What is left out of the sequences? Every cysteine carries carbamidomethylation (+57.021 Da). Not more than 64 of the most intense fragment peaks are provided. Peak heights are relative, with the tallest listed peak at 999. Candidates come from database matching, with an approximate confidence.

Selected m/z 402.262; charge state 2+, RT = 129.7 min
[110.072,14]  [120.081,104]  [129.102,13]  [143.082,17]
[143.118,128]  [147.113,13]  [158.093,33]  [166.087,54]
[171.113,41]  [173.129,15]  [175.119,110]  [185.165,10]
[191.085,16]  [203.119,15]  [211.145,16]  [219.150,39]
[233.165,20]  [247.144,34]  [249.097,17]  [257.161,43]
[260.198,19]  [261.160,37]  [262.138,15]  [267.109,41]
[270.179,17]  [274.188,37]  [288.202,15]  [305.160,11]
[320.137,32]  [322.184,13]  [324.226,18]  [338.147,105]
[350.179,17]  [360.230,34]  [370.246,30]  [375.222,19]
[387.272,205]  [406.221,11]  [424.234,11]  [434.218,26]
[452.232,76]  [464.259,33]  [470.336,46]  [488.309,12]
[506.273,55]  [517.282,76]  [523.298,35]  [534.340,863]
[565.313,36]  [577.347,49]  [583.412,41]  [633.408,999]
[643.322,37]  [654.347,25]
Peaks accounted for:
- 120.081: immonium F
- 143.118: a2+
- 158.093: y1-NH3+
- 171.113: b2+
- 175.119: y1+
- 219.150: int. VF-CO
- 233.165: int. FL-CO
- 247.144: int. VF
- 257.161: y2-NH3+
- 261.160: int. FL
- 270.179: b3+
- 274.188: y2+
- 360.230: int. IVF
- 370.246: y3-NH3+
- 387.272: y3+
- 534.340: y4+
- 633.408: y5+
Proposed peptide: GIVFLVR
Match confidence: secure
Next best: none in contention
Modifications: none | Molecular formula: C39H66N10O8 | Backbone bonds with an ion: 5 of 6

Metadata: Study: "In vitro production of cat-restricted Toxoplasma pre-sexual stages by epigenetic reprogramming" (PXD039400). Species listed for the study: Homo sapiens and Toxoplasma gondii RH. Experimental condition: strain: RH AP2XII-1 mAID / AP2XI-2 mAID; material: infected human foreskin fibroblast cells; genotype: AP2XII-1 and AP2XI-2 conditional double knockdown (auxin-inducible degron); treatment: indole-3-acetic acid (AP2 depletion); time: 48 h; medium: DMEM with 10% fetal bovine serum. Proteins were proteolysed with trypsin. Recorded on Q Exactive HF.